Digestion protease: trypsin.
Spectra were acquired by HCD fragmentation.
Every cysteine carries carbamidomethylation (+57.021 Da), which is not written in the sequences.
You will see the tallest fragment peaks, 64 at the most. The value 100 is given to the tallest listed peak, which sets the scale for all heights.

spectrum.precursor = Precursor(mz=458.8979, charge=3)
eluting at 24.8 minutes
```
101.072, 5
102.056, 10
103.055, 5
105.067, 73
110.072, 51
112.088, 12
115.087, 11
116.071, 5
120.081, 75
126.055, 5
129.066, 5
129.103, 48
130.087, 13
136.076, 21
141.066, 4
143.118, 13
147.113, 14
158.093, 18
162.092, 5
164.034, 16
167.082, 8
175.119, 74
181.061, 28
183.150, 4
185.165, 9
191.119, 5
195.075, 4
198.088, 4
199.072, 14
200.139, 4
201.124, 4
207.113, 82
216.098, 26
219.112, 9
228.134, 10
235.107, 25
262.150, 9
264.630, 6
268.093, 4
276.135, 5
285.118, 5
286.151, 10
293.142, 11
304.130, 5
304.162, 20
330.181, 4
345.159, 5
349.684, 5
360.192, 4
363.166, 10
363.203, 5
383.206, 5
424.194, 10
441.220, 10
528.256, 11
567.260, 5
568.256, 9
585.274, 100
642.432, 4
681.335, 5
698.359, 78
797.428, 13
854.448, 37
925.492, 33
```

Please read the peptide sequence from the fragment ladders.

Since the precursor at m/z 458.8979 has charge 3+, its neutral mass is 1373.672 Da.

In the y series, reading runs from the C-terminus and begins at water plus a proton (19.018):
y1 175.119: +156.101 = R
y2 304.162: +129.043 = E
y3 441.220: +137.058 = H
y4 528.256: +87.036 = S
y5 585.274: +57.018 = G
y6 698.359: +113.085 = L/I
y7 797.428: +99.069 = V
y8 854.448: +57.020 = G
y9 925.492: +71.044 = A
MH+ - last y ion: 449.19 = residues not identified by this step

What the steps support is [449.19]AGVLGSHER; they leave the rest open. Read L as L or I.

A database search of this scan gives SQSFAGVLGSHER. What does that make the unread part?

Gap 449.19 -> SQSF (449.191)
Peptide mass: 1373.669 Da (calculated).

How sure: very strong
Fragment annotation:
mz,ion
585.274,y5
207.113,int(SF-CO)
698.359,y6
120.081,imm. F
175.119,y1
110.072,imm. H
854.448,y8
925.492,y9
216.098,b2
235.107,int(SF)
304.162,y2
158.093,y1-NH3
199.072,b2-NH3
797.428,y7
112.088,imm. R-NH3
528.256,y4
293.142,y5++
363.166,int(QSF)
286.151,y2-H2O
102.056,imm. E
441.220,y3
228.134,int(AGV)
424.194,y3-NH3
219.112,int(FA)
264.630,y4++
101.072,imm. Q
567.260,y5-H2O
349.684,y6++
129.066,int(AG)
191.119,int(FA-CO)
345.159,int(QSF-H2O)
681.335,y6-NH3
276.135,int(FAG)
285.118,b3-H2O
198.088,b2-H2O